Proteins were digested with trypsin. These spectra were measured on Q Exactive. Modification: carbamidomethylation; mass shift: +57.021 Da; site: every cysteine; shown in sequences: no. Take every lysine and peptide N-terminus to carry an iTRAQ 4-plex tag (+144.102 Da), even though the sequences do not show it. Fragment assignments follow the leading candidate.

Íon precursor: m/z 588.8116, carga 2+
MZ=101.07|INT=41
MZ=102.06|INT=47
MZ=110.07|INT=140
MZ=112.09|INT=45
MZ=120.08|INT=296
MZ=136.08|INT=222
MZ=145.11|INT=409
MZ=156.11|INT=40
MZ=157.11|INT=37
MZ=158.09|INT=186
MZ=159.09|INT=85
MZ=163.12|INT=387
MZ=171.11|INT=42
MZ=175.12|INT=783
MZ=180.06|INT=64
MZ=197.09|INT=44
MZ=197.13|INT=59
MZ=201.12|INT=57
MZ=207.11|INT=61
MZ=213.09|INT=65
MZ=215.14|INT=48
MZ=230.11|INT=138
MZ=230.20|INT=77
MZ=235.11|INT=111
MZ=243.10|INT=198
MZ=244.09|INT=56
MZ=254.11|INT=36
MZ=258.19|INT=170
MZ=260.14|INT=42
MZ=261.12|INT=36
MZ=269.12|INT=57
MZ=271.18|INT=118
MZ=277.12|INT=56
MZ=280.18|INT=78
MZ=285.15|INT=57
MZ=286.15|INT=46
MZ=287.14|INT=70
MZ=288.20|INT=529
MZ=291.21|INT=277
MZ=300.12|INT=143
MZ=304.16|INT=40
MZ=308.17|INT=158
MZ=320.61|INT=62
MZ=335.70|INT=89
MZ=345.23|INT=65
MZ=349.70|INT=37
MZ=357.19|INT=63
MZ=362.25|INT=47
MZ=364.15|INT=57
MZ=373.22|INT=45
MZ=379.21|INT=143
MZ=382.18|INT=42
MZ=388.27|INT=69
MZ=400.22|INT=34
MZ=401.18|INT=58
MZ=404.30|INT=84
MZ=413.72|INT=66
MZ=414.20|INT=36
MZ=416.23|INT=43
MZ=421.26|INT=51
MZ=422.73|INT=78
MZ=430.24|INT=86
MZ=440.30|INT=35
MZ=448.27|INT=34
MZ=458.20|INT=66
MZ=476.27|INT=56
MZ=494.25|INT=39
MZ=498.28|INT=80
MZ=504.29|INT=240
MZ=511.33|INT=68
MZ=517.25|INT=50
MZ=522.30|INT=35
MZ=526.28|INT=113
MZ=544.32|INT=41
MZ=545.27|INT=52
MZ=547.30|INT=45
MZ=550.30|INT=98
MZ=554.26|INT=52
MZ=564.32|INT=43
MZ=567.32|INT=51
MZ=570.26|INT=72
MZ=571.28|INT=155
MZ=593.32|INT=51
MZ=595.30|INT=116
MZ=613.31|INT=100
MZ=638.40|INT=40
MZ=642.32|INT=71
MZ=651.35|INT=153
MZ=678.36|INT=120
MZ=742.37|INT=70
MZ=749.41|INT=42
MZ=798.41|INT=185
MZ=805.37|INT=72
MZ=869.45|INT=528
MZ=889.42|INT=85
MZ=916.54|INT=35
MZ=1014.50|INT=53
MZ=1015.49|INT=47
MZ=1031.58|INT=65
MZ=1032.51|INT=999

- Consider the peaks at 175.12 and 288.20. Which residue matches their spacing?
  Taking the difference yields 113.08, in agreement with leucine or isoleucine (L/I), residue mass 113.08.

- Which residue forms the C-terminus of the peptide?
  R = arginine.

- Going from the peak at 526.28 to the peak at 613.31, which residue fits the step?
  With a residue mass of 87.03, serine (S) matches the gap of 87.03.

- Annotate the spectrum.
  175.12 y1; 288.20 y2; 564.32 y4; 651.35 y5; 798.41 y6; 869.45 y7; 308.17 b1; 379.21 b2; 526.28 b3; 613.31 b4; 889.42 b6; 157.11 y1-H2O; 158.09 y1-NH3; 271.18 y2-NH3; 400.22 y3-NH3; 595.30 b4-H2O; 742.37 b5-H2O; 280.18 a1; 498.28 a3; 382.18 internal-FSF; 102.06 imm(E); 112.09 imm(R-NH3); 120.08 imm(F); 136.08 imm(Y); 145.11 cleaved tag

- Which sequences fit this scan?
  YAFSFELR
Chance of being right: 0.99

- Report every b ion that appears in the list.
  b1, b2, b3, b4 and b6.

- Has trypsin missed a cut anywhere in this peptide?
  None.